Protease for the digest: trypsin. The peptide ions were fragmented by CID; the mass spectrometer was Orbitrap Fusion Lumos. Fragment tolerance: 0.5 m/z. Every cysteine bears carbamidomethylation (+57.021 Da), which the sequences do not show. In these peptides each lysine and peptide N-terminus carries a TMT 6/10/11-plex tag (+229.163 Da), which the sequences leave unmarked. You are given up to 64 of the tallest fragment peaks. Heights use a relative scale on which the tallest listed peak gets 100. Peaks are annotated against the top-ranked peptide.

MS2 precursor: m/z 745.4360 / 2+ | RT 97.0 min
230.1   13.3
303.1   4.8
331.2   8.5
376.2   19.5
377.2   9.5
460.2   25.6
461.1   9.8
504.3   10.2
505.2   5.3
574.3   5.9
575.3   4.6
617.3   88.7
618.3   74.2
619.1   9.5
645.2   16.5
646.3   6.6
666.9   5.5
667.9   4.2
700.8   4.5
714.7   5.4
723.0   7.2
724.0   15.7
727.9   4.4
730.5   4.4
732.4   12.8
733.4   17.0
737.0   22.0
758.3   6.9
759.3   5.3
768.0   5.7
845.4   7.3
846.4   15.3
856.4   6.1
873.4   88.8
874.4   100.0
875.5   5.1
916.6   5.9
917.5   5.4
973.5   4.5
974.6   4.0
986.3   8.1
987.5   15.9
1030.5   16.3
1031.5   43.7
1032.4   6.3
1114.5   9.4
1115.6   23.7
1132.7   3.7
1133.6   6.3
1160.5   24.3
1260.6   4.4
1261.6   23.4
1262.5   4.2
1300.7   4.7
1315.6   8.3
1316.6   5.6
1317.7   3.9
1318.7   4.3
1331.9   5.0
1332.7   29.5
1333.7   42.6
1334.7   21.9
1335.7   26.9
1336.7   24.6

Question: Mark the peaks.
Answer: 303.1 is a_1 | 331.2 is b_1 | 376.2 is y_1 | 460.2 is b_2 | 461.1 is b_2 isotope | 504.3 is y_2 | 574.3 is b_4 | 617.3 is y_3 | 645.2 is b_5 | 646.3 is b_5 isotope | 732.4 is y_4 | 758.3 is b_6 | 873.4 is b_7 | 916.6 is y_6 | 973.5 is y_7 | 986.3 is b_8 | 1030.5 is y_8 | 1114.5 is b_9

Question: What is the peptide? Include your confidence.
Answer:
1) TEGGALDLQK (99%)

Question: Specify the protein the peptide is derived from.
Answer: Retinol-binding protein 3 (Rbp3, P49194), residues 259 to 268 (other genes whose proteins hold it: 1).